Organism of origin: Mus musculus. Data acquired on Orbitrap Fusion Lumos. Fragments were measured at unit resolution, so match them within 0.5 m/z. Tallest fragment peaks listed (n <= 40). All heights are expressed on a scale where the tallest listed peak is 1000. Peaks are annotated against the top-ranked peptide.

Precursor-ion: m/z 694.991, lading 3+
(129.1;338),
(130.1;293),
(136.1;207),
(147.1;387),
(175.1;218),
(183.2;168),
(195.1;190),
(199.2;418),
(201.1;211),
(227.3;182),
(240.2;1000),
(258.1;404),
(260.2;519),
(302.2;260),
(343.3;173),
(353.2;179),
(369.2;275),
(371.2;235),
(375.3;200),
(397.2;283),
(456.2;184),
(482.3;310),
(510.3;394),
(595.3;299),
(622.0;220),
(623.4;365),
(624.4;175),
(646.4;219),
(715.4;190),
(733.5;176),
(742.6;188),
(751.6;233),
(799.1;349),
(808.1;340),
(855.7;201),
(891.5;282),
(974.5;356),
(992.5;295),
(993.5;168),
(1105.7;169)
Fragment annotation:
147.1: y1 +K
260.2: y2 +L
375.3: y3 +D
742.6: y14++
258.1: b3 +GSI
371.2: b4 +I
129.1: y1-H2O
646.4: y6-H3PO4
992.5: y10-H3PO4
622.0: y12-H3PO4++
751.6: y15-H3PO4++
808.1: y16-H3PO4++
240.2: b3-H2O
353.2: b4-H2O
343.3: a4
456.2: a5
715.4: a8
Best hit: GSIILDSGHLSTASS[Phospho]SDDLK 40% / GSIILDSGHLSTASSS[Phospho]DDLK 35% / GSIILDSGHLSTAS[Phospho]SSDDLK 15%
Protein: Unconventional myosin-XVIIIa (Myo18a, Q9JMH9)
Species: Mus musculus
Observed mass: 2081.951 Da